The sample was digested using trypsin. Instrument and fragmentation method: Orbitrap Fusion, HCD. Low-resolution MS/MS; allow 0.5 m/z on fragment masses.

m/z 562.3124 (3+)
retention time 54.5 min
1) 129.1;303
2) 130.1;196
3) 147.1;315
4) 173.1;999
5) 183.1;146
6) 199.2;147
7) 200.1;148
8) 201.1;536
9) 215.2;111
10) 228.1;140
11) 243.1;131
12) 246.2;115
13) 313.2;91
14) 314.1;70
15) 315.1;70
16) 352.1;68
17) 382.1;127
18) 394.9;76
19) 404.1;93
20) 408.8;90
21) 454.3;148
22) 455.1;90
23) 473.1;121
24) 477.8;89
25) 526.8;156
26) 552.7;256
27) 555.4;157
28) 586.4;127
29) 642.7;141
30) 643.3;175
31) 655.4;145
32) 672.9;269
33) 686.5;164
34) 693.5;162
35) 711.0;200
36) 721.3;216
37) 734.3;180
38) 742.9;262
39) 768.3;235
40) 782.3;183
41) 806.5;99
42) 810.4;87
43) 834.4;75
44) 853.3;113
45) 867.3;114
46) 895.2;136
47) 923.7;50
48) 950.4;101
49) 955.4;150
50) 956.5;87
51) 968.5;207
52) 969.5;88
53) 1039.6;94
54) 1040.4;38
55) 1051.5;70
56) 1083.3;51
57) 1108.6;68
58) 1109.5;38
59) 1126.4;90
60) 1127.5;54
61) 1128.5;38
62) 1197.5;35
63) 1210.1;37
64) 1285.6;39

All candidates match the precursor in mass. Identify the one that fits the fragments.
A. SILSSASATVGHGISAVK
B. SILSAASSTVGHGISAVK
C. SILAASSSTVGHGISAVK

The answer is A, SILSSASATVGHGISAVK.

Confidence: 0.99
Labelled peaks: 129.1 is y1-H2O; 147.1 is y1; 173.1 is a2; 183.1 is b2-H2O; 201.1 is b2; 228.1 is y2-H2O; 246.2 is y2; 404.1 is y4; 643.3 is y14++; 686.5 is y15++; 693.5 is y7-H2O; 742.9 is y16++; 768.3 is y8; 968.5 is y10; 969.5 is y10 isotope; 1039.6 is y11; 1040.4 is y11 isotope; 1108.6 is y12-H2O; 1109.5 is y12-H2O isotope; 1197.5 is y13